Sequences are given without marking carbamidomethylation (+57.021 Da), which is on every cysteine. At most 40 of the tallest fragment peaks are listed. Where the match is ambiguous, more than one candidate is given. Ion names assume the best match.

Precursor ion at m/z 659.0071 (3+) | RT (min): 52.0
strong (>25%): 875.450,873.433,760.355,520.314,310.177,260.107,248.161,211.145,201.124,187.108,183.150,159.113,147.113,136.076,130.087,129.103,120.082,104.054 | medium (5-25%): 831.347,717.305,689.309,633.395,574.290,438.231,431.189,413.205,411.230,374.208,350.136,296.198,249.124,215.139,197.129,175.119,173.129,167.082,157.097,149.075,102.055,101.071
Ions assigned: y1 147.11, y2 310.18, y4 520.31, y5 633.40, b6 717.31, b7 831.35, y1-18 129.10, y1-17 130.09, a6 689.31, internal-PLY 374.21, internal-PSLD 413.21, imm(E) 102.06, imm(Y) 136.08
Candidates:
1. NTKDEENPSLDVIPLYK (90%)
Mods: none
Chemical formula: C87H139N21O31
Theoretical neutral mass: 1973.9946 Da
Error: +2.5 ppm
Explained intensity: 38%
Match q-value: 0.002

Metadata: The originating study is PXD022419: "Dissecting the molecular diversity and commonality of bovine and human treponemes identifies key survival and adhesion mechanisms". Sample conditions: material: cell pellet. Protease: trypsin. Acquisition was done on Q Exactive.